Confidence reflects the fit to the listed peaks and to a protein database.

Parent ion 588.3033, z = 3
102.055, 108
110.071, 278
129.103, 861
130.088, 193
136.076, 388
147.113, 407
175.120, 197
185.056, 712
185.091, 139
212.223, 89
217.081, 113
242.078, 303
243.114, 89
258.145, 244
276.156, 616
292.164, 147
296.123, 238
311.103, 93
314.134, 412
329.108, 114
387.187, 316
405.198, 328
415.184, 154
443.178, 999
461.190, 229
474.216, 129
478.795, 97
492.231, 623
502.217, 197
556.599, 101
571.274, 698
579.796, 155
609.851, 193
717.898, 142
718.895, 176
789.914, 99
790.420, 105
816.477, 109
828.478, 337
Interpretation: SN[-17.0265]GSSEVYKPKEEVVK (weak, 40%)
Neutral mass: 1761.888 Da
Fragment matches:
147.113 y1
828.478 y7
478.795 y8++
609.851 y10++
717.898 y12++
789.914 y14++
185.056 b2
242.078 b3
329.108 b4
129.103 y1-H2O
130.088 y1-NH3
311.103 b4-H2O
387.187 internal KEE
102.055 Imm-E
136.076 Imm-Y
790.420 y14++ 13C

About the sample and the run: The biological material was derived from Saccharomyces cerevisiae. Conditions of this sample: material: mitochondria; genotype: wild type; method: Orbitrap Exploris 480, DDA positive mode. Peptides were generated by digestion with trypsin. Fragmented using HCD.